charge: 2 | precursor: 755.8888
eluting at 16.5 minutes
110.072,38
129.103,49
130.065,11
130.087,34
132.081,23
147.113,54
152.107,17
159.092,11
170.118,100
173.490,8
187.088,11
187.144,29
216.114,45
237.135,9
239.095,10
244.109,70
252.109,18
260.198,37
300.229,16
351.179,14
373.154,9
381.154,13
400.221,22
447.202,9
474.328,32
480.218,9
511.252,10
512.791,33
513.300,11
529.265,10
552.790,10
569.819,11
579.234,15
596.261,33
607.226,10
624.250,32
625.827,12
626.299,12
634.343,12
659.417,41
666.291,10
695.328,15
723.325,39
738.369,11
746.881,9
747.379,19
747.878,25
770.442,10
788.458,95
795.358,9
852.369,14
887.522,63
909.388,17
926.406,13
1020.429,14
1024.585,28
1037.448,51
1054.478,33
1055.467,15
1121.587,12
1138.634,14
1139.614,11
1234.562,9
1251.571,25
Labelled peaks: y1 at 147.11; y2 at 260.20; y3 at 474.33; y5 at 659.42; y6 at 788.46; y7 at 887.52; y8 at 1024.59; y8²⁺ at 512.79; y9 at 1138.63; y9²⁺ at 569.82; y10²⁺ at 634.34; b2 at 244.11; b3 at 373.15; b5 at 624.25; b6 at 723.33; b7 at 852.37; b8 at 909.39; b9 at 1037.45; b10 at 1251.57; b10²⁺ at 626.30; y1-H2O at 129.10; y1-NH3 at 130.09; y6-H2O at 770.44; y9-NH3 at 1121.59; y10-NH3²⁺ at 625.83; b5-NH3 at 607.23; b9-NH3 at 1020.43; b10-NH3 at 1234.56; a2 at 216.11; a5 at 596.26; a6 at 695.33; parent-H2O²⁺ at 746.88; parent-NH3²⁺ at 747.38; internal HV at 237.14; internal NH at 252.11; internal NHV at 351.18; internal ENH at 381.15; internal GQK[hydroxyisobutyryl] at 400.22; internal EGQK[hydroxyisobutyryl] at 529.27; immonium H at 110.07; immonium W at 159.09; parent-NH3²⁺ isotope at 747.88
Interpretation: GWENHVEGQK[hydroxyisobutyryl]LK
ID confidence: fairly confident
Mods: hydroxyisobutyrylation on K10 | Chemical formula: C67H103N19O21 | Theoretical neutral mass: 1509.7576 Da | Mass error: +3.6 ppm | Cleavages seen: 10 of 11 | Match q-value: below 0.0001 | Protein: Cytoplasmic dynein 1 heavy chain 1 (Dync1h1, Q9JHU4) | Species: Mus musculus | Observed mass: 1509.763 Da | Residues whose order the peaks leave open: G1-W2

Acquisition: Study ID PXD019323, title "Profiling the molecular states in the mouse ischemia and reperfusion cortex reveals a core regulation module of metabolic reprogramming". Material from Mus musculus was analysed. enzyme=trypsin. The mass spectrometer used was Q Exactive Plus, with HCD as the fragmentation method.